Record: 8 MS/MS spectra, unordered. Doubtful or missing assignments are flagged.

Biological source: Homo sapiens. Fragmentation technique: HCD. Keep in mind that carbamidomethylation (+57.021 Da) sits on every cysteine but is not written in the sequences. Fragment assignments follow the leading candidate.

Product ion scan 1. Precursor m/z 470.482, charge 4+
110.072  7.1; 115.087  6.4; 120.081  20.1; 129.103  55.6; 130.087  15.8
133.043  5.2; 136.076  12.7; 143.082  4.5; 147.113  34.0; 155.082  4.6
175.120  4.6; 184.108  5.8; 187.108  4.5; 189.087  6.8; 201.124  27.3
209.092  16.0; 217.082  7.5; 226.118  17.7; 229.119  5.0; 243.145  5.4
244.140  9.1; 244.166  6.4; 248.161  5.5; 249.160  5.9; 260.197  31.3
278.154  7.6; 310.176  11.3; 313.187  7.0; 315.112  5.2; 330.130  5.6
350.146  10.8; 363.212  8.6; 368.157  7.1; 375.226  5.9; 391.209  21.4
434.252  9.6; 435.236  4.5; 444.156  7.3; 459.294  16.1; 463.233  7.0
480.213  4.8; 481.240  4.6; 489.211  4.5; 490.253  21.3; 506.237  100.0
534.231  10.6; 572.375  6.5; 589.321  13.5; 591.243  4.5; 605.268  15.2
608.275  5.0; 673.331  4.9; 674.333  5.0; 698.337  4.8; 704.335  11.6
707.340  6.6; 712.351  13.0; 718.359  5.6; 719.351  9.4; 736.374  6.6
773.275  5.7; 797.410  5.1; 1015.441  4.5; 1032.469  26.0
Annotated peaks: [(147.113, "y1"), (260.197, "y2"), (375.226, "y3"), (490.253, "y4"), (589.321, "y5"), (718.359, "y6"), (1032.469, "y9"), (244.140, "b2"), (391.209, "b3"), (506.237, "b4"), (719.351, "b6"), (129.103, "y1-H2O"), (130.087, "y1-NH3"), (1015.441, "y9-NH3"), (489.211, "b4-NH3"), (363.212, "a3"), (155.082, "PG internal"), (201.124, "EV-CO internal"), (229.119, "EV internal"), (243.145, "NK internal"), (315.112, "PGC internal"), (330.130, "VDD internal"), (444.156, "PGCE internal"), (120.081, "F immonium"), (133.043, "C(cam) immonium")]
Peptide call: RSFDVNKPGCEVDDLK
Conf.: 0.99
Share of listed intensity explained: 60%; Bonds covered: 11 of 15

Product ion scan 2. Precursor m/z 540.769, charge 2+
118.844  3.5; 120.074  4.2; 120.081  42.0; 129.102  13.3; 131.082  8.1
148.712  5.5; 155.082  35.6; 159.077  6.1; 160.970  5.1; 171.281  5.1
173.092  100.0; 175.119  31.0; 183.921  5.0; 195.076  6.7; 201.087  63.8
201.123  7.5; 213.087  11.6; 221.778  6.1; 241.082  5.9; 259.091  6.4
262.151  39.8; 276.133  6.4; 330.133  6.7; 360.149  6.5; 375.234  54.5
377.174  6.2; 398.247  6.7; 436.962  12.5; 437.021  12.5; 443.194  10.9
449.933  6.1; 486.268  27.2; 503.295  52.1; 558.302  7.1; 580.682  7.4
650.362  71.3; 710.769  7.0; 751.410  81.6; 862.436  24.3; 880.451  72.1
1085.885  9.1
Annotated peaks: [(175.119, "y1"), (262.151, "y2"), (375.234, "y3"), (503.295, "y4"), (650.362, "y5"), (751.410, "y6"), (880.451, "y7"), (201.087, "b2"), (330.133, "b3"), (486.268, "y4-NH3"), (862.436, "y7-H2O"), (173.092, "a2"), (201.123, "LS internal"), (241.082, "EE-H2O internal"), (259.091, "EE internal"), (276.133, "FQ internal"), (120.081, "F immonium")]
Peptide call: AEETFQLSR
Conf.: 0.99
Share of listed intensity explained: 77%; Bonds covered: 7 of 8

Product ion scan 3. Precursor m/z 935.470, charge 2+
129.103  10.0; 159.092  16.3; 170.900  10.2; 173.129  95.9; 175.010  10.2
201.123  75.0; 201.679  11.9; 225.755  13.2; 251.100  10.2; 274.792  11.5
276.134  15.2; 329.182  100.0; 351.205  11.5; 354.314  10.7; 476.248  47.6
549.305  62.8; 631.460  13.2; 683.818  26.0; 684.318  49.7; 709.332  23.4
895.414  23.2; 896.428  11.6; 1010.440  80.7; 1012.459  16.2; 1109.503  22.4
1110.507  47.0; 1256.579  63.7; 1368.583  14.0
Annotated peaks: [(351.205, "y3"), (549.305, "y5"), (709.332, "y6"), (895.414, "y7"), (1010.440, "y8"), (1109.503, "y9"), (1256.579, "y10"), (129.103, "y1-H2O"), (1368.583, "y11-NH3"), (684.318, "y11-H2O 2+"), (173.129, "SI-CO internal"), (201.123, "SI internal"), (159.092, "W immonium")]
Peptide call: KRSIQ[Deamidated]FVDWCPTGFK
Conf.: 0.90
Next best: KRSIQFVDWCPTGFK at M+1, 0.10
Either deamidation, or the instrument picked a heavier isotope.
Share of listed intensity explained: 61%; Bonds covered: 7 of 14

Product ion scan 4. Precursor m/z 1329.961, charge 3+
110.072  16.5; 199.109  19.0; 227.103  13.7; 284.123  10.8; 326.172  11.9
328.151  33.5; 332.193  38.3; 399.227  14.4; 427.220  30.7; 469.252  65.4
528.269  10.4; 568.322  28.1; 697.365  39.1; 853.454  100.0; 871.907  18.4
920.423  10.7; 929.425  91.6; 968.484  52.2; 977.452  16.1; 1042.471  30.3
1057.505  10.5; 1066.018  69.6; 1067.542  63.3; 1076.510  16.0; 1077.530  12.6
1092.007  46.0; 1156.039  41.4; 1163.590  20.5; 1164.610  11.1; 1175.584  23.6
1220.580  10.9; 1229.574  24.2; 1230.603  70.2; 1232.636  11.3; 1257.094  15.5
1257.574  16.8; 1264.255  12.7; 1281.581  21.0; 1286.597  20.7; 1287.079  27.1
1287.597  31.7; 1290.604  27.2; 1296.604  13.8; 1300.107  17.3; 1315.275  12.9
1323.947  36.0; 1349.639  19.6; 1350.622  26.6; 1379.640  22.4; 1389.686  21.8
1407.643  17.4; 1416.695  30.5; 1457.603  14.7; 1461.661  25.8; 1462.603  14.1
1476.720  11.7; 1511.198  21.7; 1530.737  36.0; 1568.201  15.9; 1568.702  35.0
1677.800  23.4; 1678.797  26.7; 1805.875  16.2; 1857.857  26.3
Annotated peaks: [(332.193, "y3"), (469.252, "y4"), (568.322, "y5"), (697.365, "y6"), (853.454, "y8"), (968.484, "y9"), (1067.542, "y10"), (1230.603, "y11"), (1416.695, "y12"), (1530.737, "y13"), (1677.800, "y14"), (1805.875, "y15"), (1066.018, "y18 2+"), (871.907, "b15 2+"), (1857.857, "b16"), (929.425, "b16 2+"), (1042.471, "b18 2+"), (1092.007, "b19 2+"), (1156.039, "b20 2+"), (1229.574, "b21 2+"), (1286.597, "b22 2+"), (1379.640, "b23 2+"), (1568.201, "b26 2+"), (1057.505, "y18-NH3 2+"), (1287.079, "y22-NH3 2+"), (920.423, "b16-H2O 2+"), (1220.580, "b21-H2O 2+"), (1323.947, "p-H2O 3+"), (199.109, "TP internal"), (227.103, "PE internal"), (326.172, "PEV internal"), (328.151, "TPE internal"), (427.220, "TPEV internal"), (110.072, "H immonium"), (1568.702, "b26 2+ isotope"), (1678.797, "y14 isotope")]
Peptide call: [Carbamyl]-RTPEVTCVVVDVSQEDPEVQFNWYVDGVEVHNAK
Conf.: 0.90
Share of listed intensity explained: 72%; Bonds covered: 15 of 33

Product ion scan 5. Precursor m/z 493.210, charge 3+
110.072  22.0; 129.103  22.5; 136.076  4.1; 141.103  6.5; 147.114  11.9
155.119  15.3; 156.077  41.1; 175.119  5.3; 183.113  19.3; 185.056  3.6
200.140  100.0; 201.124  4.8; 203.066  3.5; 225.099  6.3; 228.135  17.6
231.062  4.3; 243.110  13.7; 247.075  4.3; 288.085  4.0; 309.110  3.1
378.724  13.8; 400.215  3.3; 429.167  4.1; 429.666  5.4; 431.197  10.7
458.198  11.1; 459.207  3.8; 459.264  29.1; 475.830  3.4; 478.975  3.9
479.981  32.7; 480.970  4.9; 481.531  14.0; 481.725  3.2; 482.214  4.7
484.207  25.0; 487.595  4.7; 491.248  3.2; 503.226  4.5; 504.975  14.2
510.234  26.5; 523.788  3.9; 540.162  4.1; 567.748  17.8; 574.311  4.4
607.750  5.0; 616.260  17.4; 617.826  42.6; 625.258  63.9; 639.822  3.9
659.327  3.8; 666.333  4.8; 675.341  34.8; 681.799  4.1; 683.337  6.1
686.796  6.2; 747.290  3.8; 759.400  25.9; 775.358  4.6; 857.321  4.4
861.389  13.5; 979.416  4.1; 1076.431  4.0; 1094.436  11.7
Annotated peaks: [(156.077, "y1"), (243.110, "y2"), (503.226, "y4"), (659.327, "y5"), (861.389, "y7"), (431.197, "y7 2+"), (481.725, "y8 2+"), (510.234, "y9 2+"), (567.748, "y10 2+"), (625.258, "y11 2+"), (681.799, "y12 2+"), (228.135, "b2"), (616.260, "b6"), (225.099, "y2-H2O"), (200.140, "a2"), (185.056, "SD-H2O internal"), (203.066, "SD internal"), (231.062, "DD internal"), (288.085, "DDG internal"), (110.072, "H immonium"), (136.076, "Y immonium")]
Peptide call: NIDDGTSDRPYSH at M+1
Conf.: 0.55
Next best: N[Deamidated]IDDGTSDRPYSH, 0.35
Either deamidation, or the instrument picked a heavier isotope.

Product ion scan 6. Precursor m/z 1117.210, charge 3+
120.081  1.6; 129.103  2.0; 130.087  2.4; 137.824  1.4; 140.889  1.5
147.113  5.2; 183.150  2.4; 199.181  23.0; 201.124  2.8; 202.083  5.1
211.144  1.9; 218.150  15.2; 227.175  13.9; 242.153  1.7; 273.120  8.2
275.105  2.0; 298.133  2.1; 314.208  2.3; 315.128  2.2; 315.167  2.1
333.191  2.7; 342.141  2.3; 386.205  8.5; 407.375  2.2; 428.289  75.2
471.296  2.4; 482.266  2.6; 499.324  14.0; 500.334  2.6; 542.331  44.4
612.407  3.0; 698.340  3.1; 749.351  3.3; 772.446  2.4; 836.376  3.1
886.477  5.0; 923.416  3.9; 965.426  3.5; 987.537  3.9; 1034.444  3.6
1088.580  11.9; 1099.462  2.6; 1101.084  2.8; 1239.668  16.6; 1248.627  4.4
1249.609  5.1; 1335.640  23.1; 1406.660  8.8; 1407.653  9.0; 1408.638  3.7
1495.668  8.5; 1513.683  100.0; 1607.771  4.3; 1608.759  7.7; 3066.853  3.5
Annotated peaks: [(147.113, "y1"), (218.150, "y2"), (428.289, "y4"), (499.324, "y5"), (612.407, "y6"), (772.446, "y7"), (886.477, "y8"), (987.537, "y9"), (1088.580, "y10"), (1248.627, "y11"), (1335.640, "y12"), (1406.660, "y13"), (1607.771, "y15"), (129.103, "y1-H2O"), (130.087, "y1-NH3"), (201.124, "y2-NH3"), (314.208, "y3-NH3"), (273.120, "SNA internal"), (315.167, "NSL internal"), (386.205, "ISNA internal"), (1407.653, "y13 isotope")]
Peptide call: MGVNHEKYDNSLKIISNASCTTNCLAPLAK
Conf.: 0.90
Share of listed intensity explained: 42%; Bonds covered: 13 of 29

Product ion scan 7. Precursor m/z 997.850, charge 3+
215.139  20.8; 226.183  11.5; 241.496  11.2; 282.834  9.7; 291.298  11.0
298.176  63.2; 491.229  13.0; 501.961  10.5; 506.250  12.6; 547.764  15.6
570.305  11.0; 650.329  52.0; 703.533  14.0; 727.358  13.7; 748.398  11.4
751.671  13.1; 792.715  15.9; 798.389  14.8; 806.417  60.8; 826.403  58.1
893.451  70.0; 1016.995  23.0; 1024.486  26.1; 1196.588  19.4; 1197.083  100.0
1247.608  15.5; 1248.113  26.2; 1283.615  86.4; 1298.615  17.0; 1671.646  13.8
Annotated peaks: [(650.329, "y5"), (806.417, "y7"), (893.451, "y8"), (1024.486, "y9"), (1196.588, "y11"), (1283.615, "y12"), (748.398, "y14 2+"), (1197.083, "y22 2+"), (1247.608, "y23 2+"), (215.139, "LT internal"), (1248.113, "y23 2+ isotope")]
Peptide call: [Acetyl]-LKLTTPTYGDLNHLVSATMSGVTTCLR
Conf.: 0.85
Share of listed intensity explained: 58%; Bonds covered: 9 of 26

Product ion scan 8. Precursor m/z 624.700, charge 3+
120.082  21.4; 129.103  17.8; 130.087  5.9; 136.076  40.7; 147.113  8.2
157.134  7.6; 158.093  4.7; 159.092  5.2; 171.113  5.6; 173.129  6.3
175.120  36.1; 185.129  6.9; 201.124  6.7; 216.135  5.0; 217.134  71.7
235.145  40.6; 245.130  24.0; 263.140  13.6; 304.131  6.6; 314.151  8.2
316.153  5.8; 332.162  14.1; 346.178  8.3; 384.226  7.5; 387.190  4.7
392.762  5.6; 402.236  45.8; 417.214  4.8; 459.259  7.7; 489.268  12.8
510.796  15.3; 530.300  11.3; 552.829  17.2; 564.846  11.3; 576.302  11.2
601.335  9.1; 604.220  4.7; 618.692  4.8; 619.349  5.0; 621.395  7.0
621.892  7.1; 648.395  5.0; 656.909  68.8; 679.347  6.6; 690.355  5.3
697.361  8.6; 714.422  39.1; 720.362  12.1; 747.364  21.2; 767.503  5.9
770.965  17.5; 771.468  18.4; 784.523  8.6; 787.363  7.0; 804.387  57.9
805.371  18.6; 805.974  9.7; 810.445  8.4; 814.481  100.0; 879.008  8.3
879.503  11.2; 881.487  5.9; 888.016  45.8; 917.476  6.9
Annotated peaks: [(175.120, "y1"), (784.523, "y7"), (392.762, "y7 2+"), (564.846, "y10 2+"), (621.395, "y11 2+"), (656.909, "y12 2+"), (714.422, "y13 2+"), (770.965, "y14 2+"), (814.481, "y15 2+"), (888.016, "y16 2+"), (245.130, "b2"), (332.162, "b3"), (158.093, "y1-NH3"), (648.395, "y12-NH3 2+"), (805.974, "y15-NH3 2+"), (879.008, "y16-H2O 2+"), (879.503, "y16-NH3 2+"), (314.151, "b3-H2O"), (217.134, "a2"), (618.692, "p-H2O 3+"), (157.134, "AL-CO internal"), (171.113, "GI internal"), (173.129, "SL-CO internal"), (185.129, "AL internal"), (201.124, "SL internal"), (216.135, "SK internal"), (316.153, "SLD internal"), (387.190, "SLDA internal"), (120.082, "F immonium"), (621.892, "y11 2+ isotope"), (771.468, "y14 2+ isotope")]
Peptide call: PFSLDALSKEGIVALRR
Conf.: 0.90
Share of listed intensity explained: 56%; Bonds covered: 9 of 16